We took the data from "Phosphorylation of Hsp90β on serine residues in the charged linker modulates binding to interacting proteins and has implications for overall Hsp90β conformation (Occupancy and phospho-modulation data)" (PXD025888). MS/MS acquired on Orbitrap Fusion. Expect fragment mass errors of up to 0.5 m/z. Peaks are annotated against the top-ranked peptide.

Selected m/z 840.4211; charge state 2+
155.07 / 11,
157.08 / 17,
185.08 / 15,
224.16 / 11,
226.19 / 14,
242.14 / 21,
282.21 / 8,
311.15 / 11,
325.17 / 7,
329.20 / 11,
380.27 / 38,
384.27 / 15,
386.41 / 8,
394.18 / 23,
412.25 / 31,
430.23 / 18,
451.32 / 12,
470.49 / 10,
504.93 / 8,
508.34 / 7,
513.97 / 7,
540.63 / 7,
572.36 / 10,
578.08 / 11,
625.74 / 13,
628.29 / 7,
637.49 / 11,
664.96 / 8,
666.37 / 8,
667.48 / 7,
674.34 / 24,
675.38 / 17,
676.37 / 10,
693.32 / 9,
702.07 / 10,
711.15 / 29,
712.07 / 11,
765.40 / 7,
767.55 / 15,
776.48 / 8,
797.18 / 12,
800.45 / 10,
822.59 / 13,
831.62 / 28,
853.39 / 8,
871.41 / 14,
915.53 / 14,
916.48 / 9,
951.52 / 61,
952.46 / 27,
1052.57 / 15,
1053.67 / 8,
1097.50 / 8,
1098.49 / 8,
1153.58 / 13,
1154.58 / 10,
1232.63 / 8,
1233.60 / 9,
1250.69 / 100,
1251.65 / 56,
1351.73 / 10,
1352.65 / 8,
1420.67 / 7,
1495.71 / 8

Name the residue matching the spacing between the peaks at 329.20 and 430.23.
The distance between the peaks is 101.03, which fits the residue mass of threonine (T), 101.05.

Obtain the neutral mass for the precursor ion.
1678.828 Da = 2 × (m/z − 1.00728).

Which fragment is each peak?
155.07 = y1, 380.27 = y3, 451.32 = y4, 666.37 = y6, 951.52 = y9, 1052.57 = y10, 1153.58 = y11, 1250.69 = y12, 1351.73 = y13, 1495.71 = y15, 797.18 = y16^2, 185.08 = b2, 242.14 = b3, 329.20 = b4, 430.23 = b5, 628.29 = b7, 1232.63 = y12-H2O, 1233.60 = y12-NH3, 1420.67 = y14-H2O, 224.16 = b3-H2O, 311.15 = b4-H2O, 412.25 = b5-H2O, 157.08 = a2, 831.62 = precursor-H2O^2, 952.46 = y9 M+1, 1053.67 = y10 M+1, 1154.58 = y11 M+1, 1251.65 = y12 M+1, 1352.65 = y13 M+1

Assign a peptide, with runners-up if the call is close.
SPGSTPTTPTSSQAPQK[Label:13C(6)15N(2)] (near certain, 99%)

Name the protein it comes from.
Nuclear pore complex protein Nup214 (NUP214, P35658), residues 430 to 446.

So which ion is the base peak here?
m/z 1250.69 represents y12, namely the last 12 residues (PTTPTSSQAPQK), charge 1+.

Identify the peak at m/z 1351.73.
m/z 1351.73 is identified as y13, representing the last 13 residues (TPTTPTSSQAPQK), charge 1+.